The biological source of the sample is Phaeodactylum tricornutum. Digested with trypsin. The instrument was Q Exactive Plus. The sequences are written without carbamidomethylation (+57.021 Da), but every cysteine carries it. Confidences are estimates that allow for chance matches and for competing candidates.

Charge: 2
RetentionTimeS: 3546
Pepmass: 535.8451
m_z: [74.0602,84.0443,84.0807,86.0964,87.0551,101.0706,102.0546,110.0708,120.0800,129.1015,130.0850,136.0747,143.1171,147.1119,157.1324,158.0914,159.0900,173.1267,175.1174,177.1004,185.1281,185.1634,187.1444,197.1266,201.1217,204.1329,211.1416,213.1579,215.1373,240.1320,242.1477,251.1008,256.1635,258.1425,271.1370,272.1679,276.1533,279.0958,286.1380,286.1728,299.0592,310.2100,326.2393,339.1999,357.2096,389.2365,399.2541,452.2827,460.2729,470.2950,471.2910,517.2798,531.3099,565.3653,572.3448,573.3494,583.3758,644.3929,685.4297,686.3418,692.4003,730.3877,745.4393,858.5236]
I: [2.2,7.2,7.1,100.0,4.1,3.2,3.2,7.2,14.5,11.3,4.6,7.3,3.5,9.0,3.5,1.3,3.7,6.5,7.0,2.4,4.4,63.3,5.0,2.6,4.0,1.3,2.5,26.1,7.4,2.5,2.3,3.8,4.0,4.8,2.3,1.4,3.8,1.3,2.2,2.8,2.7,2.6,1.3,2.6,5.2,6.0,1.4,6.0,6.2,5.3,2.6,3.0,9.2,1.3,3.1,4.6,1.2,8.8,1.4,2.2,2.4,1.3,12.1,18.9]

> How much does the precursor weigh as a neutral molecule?
The m/z less the proton mass (1.00728), all multiplied by 2, is 1069.676 Da.

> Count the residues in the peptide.
Residues: 10.

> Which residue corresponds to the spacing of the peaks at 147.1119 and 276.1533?
Observed difference: 129.0414. Matching residue: glutamate (E). Residue mass: 129.0426.

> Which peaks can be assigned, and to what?
ion	m/z
y(1) +K	147.1119
y(2) +E	276.1533
y(3) +L	389.2365
y(4) +A	460.2729
y(5) +A	531.3099
y(6) +L	644.3929
y(7) +T	745.4393
y(8) +L	858.5236
b(2) +LV	213.1579
b(3) +L	326.2393
y(1)-18	129.1015
y(1)-17	130.0850
y(2)-18	258.1425
y(9)-18(2+)	470.2950
a(2)	185.1634
int LA-28	157.1324
int LA	185.1281
int LT-28	187.1444
int LT-18	197.1266
int LT	215.1373
int LAA	256.1635
int TLA	286.1728
int TLAA	357.2096
int LTLA	399.2541
imm T	74.0602
imm E-18	84.0443
imm K-17	84.0807
imm L/I	86.0964
imm E	102.0546

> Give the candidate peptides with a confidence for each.
LVLTLAALEK 99%

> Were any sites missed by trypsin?
There are none.

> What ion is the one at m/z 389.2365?
The signal at m/z 389.2365 is annotated y(3): the last 3 residues (LEK), charge 1+.

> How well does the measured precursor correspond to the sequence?
Theoretical m/z 535.8446; mass error +0.9 ppm.

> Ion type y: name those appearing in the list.
y1, y2, y3, y4, y5, y6, y7 and y8.